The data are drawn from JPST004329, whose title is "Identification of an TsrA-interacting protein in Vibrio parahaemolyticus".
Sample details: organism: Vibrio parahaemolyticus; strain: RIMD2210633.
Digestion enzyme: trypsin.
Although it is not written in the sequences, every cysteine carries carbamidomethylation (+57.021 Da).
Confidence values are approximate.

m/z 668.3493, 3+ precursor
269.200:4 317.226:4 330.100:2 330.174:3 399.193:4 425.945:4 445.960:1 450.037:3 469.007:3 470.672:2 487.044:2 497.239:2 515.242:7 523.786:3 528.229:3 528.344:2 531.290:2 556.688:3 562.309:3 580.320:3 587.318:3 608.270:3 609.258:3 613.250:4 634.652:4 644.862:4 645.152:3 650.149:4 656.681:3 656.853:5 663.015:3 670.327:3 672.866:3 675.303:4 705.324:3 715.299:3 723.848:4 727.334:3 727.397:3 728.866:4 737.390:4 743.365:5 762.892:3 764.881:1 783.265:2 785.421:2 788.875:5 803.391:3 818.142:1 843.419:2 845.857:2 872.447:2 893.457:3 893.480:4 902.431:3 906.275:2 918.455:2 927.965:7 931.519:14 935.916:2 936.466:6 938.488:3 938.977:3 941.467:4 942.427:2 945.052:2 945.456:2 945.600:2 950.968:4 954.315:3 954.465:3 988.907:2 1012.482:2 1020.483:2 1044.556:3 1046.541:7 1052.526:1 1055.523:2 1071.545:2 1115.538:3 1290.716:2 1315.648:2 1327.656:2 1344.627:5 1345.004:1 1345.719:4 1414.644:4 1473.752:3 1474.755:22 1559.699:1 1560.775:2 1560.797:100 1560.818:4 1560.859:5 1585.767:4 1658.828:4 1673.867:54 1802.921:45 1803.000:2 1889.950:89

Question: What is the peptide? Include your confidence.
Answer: ISELSEGQIDTLRDEVAK
Estimated probability: 0.99

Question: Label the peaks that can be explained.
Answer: {"523.786": "y9(2+)", "580.320": "y10(2+)", "672.866": "y12(2+)", "728.866": "y13-NH3(2+)", "737.390": "y13(2+)", "893.457": "b16(2+)", "931.519": "y8", "936.466": "y17-H2O(2+)", "1046.541": "y9", "1473.752": "y13", "1560.797": "y14", "1673.867": "y15", "1802.921": "y16", "1889.950": "y17"}

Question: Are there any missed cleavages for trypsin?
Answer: 1 left uncut: after R13.